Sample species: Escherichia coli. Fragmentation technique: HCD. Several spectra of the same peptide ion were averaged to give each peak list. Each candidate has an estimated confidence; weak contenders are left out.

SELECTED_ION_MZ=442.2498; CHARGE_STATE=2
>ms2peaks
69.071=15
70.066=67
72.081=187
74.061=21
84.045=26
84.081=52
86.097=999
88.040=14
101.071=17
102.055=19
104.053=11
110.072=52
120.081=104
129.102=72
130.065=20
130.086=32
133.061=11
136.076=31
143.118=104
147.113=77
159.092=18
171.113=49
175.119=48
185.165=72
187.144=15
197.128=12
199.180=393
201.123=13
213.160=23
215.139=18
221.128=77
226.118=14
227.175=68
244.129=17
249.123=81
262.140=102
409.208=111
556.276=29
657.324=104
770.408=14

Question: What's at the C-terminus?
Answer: Lysine, i.e. K.

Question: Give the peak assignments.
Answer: y1 (147.113), y2 (262.140), y3 (409.208), y4 (556.276), y5 (657.324), y6 (770.408), b2 (227.175), y1-H2O (129.102), y1-NH3 (130.086), y2-H2O (244.129), a2 (199.180), int. IT-CO (187.144), int. IT-H2O (197.128), int. IT (215.139), int. TF-CO (221.128), int. TF (249.123), imm T (74.061), imm K-NH3 (84.081), imm L/I (86.097), imm D (88.040), imm F (120.081)

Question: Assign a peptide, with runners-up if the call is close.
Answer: LITFFDK, almost certain, 99%

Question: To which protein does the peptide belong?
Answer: Lipid A 1-diphosphate synthase (lpxT, P76445), residues 219 to 225.

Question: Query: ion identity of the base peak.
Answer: m/z: 86.097 | Ion: imm L/I | Description: the immonium ion of leucine or isoleucine

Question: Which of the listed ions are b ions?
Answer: b2.

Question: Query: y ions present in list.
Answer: y1, y2, y3, y4, y5 and y6.